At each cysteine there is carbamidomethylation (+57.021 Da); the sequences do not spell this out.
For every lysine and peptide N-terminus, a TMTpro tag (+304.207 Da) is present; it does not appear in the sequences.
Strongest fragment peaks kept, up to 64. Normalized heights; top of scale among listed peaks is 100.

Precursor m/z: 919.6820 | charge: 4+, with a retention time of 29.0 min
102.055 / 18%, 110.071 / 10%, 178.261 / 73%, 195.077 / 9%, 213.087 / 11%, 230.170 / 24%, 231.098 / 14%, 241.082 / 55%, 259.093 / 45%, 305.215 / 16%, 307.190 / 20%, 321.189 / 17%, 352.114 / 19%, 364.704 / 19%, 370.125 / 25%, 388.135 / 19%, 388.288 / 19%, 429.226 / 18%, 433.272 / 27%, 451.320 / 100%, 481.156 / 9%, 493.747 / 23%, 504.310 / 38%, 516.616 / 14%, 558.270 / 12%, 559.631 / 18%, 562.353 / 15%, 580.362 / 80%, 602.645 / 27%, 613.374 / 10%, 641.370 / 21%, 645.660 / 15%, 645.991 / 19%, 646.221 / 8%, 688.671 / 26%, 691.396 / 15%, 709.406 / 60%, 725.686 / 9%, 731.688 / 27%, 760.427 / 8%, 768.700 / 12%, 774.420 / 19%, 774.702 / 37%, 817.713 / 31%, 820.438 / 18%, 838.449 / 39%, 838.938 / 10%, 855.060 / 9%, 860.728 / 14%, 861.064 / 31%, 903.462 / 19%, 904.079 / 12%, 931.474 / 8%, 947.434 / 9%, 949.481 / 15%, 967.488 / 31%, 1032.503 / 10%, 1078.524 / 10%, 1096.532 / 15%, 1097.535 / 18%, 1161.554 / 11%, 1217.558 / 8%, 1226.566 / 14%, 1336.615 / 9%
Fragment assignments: 451.320 y1, 580.362 y2, 709.406 y3, 838.449 y4, 967.488 y5, 1096.532 y6, 433.272 b1, 504.310 b2, 641.370 b3, 321.189 b3 2+, 364.704 b4 2+, 429.226 b5 2+, 493.747 b6 2+, 558.270 b7 2+, 774.420 b8 2+, 516.616 b8 3+, 838.938 b9 2+, 559.631 b9 3+, 903.462 b10 2+, 602.645 b10 3+, 645.660 b11 3+, 1032.503 b12 2+, 688.671 b12 3+, 731.688 b13 3+, 1161.554 b14 2+, 774.702 b14 3+, 817.713 b15 3+, 860.728 b16 3+, 562.353 y2-H2O, 691.396 y3-H2O, 820.438 y4-H2O, 949.481 y5-H2O, 1078.524 y6-H2O, 1336.615 y8-H2O, 1217.558 b15-NH3 2+, 613.374 a3, 231.098 internal-EE-CO, 241.082 internal-EE-H2O, 259.093 internal-EE, 370.125 internal-EEE-H2O, 388.135 internal-EEE, 102.055 imm E, 110.071 imm H, 305.215 whole tag, 645.991 b11 3+ 13C, 861.064 b16 3+ 13C, 1097.535 y6 13C
Putative peptide: QAHSEEEKEEEEEEEEEEEEEK
Probability correct: 99%
Other contenders: -
Modified residues: only the fixed ones | Formula: C133[13C]21H238N30[15N]6O66 | Calculated monoisotopic mass: 3674.6900 Da | Precursor mass error: +2.4 ppm | Share of listed intensity explained: 81% | Backbone bonds with an ion: 21 of 21 | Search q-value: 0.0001 | Protein's organism: Mus musculus

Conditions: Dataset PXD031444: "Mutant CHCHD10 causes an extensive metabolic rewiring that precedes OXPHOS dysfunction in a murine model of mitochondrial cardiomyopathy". Organism(s): Mus musculus. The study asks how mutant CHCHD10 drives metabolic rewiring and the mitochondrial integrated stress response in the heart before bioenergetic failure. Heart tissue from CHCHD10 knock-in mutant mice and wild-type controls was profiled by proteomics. Experimental condition: material: heart. The sample was digested using trypsin. Peptides were fragmented with HCD and the spectra were recorded on Orbitrap Fusion Lumos.